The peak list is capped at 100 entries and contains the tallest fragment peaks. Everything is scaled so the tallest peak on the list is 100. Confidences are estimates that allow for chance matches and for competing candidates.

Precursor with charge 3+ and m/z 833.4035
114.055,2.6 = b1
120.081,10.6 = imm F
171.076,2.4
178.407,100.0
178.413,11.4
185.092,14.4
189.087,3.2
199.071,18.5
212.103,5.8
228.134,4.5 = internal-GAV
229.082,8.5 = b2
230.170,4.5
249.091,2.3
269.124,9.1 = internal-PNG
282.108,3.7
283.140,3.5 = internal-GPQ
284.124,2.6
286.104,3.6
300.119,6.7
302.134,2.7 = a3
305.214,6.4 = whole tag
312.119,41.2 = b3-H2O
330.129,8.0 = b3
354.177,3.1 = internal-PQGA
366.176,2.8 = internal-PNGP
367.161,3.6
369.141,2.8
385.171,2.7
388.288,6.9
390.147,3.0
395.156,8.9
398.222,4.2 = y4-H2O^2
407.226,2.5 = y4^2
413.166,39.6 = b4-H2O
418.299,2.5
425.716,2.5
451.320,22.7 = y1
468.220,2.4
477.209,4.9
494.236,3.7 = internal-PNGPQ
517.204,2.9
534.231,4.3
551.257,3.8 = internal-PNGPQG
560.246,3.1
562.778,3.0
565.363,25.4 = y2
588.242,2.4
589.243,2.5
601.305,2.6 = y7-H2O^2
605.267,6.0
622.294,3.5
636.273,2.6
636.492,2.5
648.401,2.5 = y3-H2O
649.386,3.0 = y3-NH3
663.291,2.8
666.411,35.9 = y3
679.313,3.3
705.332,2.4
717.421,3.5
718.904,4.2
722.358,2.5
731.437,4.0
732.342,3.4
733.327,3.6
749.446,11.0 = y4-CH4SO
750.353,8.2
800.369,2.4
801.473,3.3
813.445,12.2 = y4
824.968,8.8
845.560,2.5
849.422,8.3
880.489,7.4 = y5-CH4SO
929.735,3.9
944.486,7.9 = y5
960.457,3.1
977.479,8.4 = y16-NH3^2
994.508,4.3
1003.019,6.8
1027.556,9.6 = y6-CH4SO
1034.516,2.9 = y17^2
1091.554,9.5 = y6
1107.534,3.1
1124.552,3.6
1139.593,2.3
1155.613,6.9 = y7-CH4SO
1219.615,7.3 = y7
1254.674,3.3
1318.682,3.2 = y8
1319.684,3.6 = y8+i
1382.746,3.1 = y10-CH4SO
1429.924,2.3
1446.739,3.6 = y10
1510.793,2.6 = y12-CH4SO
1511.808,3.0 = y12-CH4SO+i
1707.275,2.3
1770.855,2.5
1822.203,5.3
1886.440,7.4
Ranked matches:
* (+42.01)-ADTTPNGPQGAGAVQFMM(+15.99)TNK(+304.21) 0.99
Modified residues: acetylation on the N-terminus, oxidation on M18 and a TMTpro tag on K21
Formula: C99[13C]7H169N27[15N]2O36S2
Calculated monoisotopic mass: 2497.1902 Da
Precursor mass error: -0.6 ppm
Share of listed intensity explained: 49%
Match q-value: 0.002
Protein: Transmembrane protein 33 (TMEM33, P57088)
Measured neutral mass: 2497.189 Da
Order not fixed by the main ion series: P5-A11, G12-A13

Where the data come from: Derived from Homo sapiens. Sample details: strain: HCT116; material: cell lysate; extract: soluble fraction after 48-58 °C heat gradient; multiplexed treatments: water control, O-acetyl-ADP-ribose, ADP-ribose, nicotinamide, NAD, AMP (1 mM each). Protease used: trypsin. Spectra were recorded on Orbitrap Fusion Lumos using HCD fragmentation.